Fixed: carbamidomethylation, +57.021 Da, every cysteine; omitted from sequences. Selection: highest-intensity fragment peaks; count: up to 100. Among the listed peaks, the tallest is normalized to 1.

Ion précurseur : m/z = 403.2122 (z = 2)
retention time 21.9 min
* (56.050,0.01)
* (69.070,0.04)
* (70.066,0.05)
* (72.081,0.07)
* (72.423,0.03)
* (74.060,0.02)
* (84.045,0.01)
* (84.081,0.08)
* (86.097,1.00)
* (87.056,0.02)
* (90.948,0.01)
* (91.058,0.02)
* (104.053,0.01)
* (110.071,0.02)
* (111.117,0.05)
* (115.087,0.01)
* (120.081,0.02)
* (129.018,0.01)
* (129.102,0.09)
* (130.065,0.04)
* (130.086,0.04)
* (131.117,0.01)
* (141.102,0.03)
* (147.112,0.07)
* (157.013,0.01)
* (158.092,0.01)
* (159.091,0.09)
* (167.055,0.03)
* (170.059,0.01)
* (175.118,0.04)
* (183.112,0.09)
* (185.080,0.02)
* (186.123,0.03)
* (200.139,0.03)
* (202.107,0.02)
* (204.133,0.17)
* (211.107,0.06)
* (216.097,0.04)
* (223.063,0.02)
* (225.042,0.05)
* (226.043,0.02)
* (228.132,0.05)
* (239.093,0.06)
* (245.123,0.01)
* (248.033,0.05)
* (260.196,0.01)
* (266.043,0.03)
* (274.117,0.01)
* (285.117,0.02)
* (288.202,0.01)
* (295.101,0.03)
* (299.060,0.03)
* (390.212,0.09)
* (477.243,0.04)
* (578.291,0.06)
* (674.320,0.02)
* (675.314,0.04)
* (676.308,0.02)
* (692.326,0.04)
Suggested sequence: LNTSWGK [99%]
Formula: C36H56N10O11; Calculated monoisotopic mass: 804.4130 Da; Mass error: -3.9 ppm; Explained intensity: 66%; Cleavages seen: 5 of 6; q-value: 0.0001; Measured neutral mass: 804.410 Da; Residues the ladder does not order: L1-N2
Annotated peaks:
  74.060 imm T
  84.081 imm K-NH3
  86.097 imm L/I
  87.056 imm N
  129.102 y_1-H2O+
  130.086 y_1-NH3+
  147.112 y_1+
  159.091 imm W
  186.123 y_2-H2O+
  200.139 a_2+
  204.133 y_2+
  211.107 b_2-NH3+
  216.097 internal-NT
  228.132 b_2+
  274.117 internal-SW
  390.212 y_3+
  477.243 y_4+
  578.291 y_5+
  674.320 y_6-H2O+
  675.314 y_6-NH3+

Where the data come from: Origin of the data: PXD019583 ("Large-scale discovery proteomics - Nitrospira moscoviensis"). The material is from Nitrospira moscoviensis. The sample: run type: fraction series; strain: M-1; genome: NZ_CP011801.1; material: cells; medium: NOB mineral salts medium with nitrite; setting: membrane bioreactor, steady state; extract: soluble protein fraction, high pH reversed-phase fractionated; fraction: high pH fraction 4. Protein cleavage by trypsin. Tandem mass spectra were obtained on Q Exactive.